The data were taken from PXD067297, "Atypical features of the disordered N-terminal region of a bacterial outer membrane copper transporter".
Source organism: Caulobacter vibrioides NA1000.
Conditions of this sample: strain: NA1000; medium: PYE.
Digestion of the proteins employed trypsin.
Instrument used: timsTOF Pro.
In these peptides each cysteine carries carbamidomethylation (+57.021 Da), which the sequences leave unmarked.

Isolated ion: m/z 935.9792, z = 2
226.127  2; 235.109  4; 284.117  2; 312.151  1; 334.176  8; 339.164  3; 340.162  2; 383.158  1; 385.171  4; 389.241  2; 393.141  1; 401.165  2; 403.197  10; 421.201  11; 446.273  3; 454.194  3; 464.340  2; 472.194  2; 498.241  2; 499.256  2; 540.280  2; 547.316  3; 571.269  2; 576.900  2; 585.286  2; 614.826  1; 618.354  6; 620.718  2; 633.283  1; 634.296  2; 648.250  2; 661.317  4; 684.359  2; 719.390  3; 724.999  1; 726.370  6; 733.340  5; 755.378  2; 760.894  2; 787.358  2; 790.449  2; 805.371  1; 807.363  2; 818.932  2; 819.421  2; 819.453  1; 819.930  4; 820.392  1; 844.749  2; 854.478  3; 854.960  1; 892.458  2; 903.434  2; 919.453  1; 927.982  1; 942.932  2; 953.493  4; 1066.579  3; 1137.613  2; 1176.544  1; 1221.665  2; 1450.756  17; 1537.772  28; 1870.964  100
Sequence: YAVSPDTAIYATATGNKK (confidence 0.99)
Modified residues: none | Mass error: -1.8 ppm | Matched intensity: 41% | Bonds covered: 13 of 17 | From protein: Beta-barrel porin type 2 (CCNA_00162, A0A0H3C3X1) | Location: 227-244 | Observed mass: 1869.944 Da | Termini: one end was not made by the enzyme
Peak assignments: 1537.772 (y15) | 1450.756 (y14) | 421.201 (b4) | 403.197 (b4-H2O) | 334.176 (b3) | 618.354 (y6) | 953.493 (y9) | 235.109 (b2) | 385.171 (internal PDTA) | 661.317 (internal PDTAIY) | 547.316 (y5) | 1066.579 (y10) | 446.273 (y4) | 719.390 (y7) | 818.932 (y16²⁺) | 401.165 (internal SPDT) | 790.449 (y8) | 389.241 (y3) | 760.894 (y15-NH3²⁺) | 1137.613 (y11) | 787.358 (b8-H2O) | 1221.665 (y12-NH3) | 633.283 (b6) | 805.371 (b8)